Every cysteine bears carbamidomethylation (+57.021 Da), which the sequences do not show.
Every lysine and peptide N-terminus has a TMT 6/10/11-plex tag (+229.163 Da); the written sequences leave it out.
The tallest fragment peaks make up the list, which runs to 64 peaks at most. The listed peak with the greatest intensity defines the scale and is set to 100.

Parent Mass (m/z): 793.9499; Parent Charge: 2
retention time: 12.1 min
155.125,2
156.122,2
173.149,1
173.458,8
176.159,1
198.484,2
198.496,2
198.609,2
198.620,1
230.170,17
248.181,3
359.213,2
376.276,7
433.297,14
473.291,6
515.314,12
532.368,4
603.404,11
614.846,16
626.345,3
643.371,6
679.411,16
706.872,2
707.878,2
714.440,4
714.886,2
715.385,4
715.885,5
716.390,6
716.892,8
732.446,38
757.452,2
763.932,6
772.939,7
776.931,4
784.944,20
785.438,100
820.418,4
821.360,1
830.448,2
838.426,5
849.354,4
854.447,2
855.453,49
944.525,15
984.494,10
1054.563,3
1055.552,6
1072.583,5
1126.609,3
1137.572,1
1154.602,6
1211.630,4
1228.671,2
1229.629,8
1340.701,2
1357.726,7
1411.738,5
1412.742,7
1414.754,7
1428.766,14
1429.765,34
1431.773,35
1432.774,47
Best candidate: ERQPDEAVGK (0.99)
Mass error: +1.4 ppm; Matched intensity: 56%; Backbone bonds with an ion: 8 of 9; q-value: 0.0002; Source protein: A-kinase anchor protein 4 (AKAP4, Q5JQC9); Position in protein: 831-840
Peaks accounted for:
155.125,2 [none]
156.122,2 [none]
173.149,1 [none]
173.458,8 [none]
176.159,1 [none]
198.484,2 [none]
198.496,2 [none]
198.609,2 [none]
198.620,1 [none]
230.170,17 [cleaved tag]
248.181,3 [none]
359.213,2 [b1]
376.276,7 [y1]
433.297,14 [y2]
473.291,6 [none]
515.314,12 [b2]
532.368,4 [y3]
603.404,11 [y4]
614.846,16 [y9^2]
626.345,3 [b3-NH3]
643.371,6 [b3]
679.411,16 [none]
706.872,2 [none]
707.878,2 [none]
714.440,4 [y5-H2O]
714.886,2 [none]
715.385,4 [none]
715.885,5 [none]
716.390,6 [none]
716.892,8 [none]
732.446,38 [y5]
757.452,2 [none]
763.932,6 [none]
772.939,7 [none]
776.931,4 [none]
784.944,20 [parent-H2O^2]
785.438,100 [parent-NH3^2]
820.418,4 [none]
821.360,1 [none]
830.448,2 [y6-NH3]
838.426,5 [b5-NH3]
849.354,4 [none]
854.447,2 [none]
855.453,49 [b5]
944.525,15 [y7]
984.494,10 [b6]
1054.563,3 [none]
1055.552,6 [none]
1072.583,5 [y8]
1126.609,3 [a8]
1137.572,1 [b8-NH3]
1154.602,6 [b8]
1211.630,4 [b9]
1228.671,2 [none]
1229.629,8 [none]
1340.701,2 [none]
1357.726,7 [none]
1411.738,5 [none]
1412.742,7 [none]
1414.754,7 [none]
1428.766,14 [none]
1429.765,34 [none]
1431.773,35 [none]
1432.774,47 [none]

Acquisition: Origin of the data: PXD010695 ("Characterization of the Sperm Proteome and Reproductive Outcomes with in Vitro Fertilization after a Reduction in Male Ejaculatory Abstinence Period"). Taxonomy: Homo sapiens. Protease used: trypsin. MS2 spectra: HCD, acquired on Orbitrap Fusion.